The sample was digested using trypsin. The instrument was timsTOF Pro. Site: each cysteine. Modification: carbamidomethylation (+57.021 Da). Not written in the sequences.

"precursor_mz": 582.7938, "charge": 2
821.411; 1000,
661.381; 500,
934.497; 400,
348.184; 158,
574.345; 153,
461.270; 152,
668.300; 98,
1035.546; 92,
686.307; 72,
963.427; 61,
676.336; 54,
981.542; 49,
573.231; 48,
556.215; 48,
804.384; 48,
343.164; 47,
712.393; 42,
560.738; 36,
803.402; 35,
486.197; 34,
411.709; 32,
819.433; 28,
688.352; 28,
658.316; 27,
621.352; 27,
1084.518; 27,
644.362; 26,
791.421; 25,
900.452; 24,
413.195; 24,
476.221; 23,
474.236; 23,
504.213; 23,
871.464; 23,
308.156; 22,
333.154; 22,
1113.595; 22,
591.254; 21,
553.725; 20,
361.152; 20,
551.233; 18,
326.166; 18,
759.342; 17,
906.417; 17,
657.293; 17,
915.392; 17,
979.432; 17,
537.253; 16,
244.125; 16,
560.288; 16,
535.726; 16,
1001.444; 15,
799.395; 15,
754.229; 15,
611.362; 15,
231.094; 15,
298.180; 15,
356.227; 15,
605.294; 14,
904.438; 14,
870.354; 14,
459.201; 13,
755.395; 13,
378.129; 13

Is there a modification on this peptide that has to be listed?
The answer is no.

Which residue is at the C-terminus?
Lysine (K).

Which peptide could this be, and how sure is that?
ETICSLISNK
Reliability: 99%

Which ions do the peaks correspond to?
348.18 y3, 461.27 y4, 574.35 y5, 661.38 y6, 821.41 y7, 934.50 y8, 1035.55 y9, 231.09 b2, 504.21 b4, 904.44 b8, 244.13 y2-NH3, 644.36 y6-NH3, 803.40 y7-H2O, 804.38 y7-NH3, 326.17 b3-H2O, 486.20 b4-H2O, 573.23 b5-H2O, 686.31 b6-H2O, 799.40 b7-H2O, 1001.44 b9-NH3, 361.15 int ICS, 474.24 int ICSL

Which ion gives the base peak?
The signal at m/z 821.411 corresponds to y7, namely the last 7 residues (CSLISNK), charge 1+.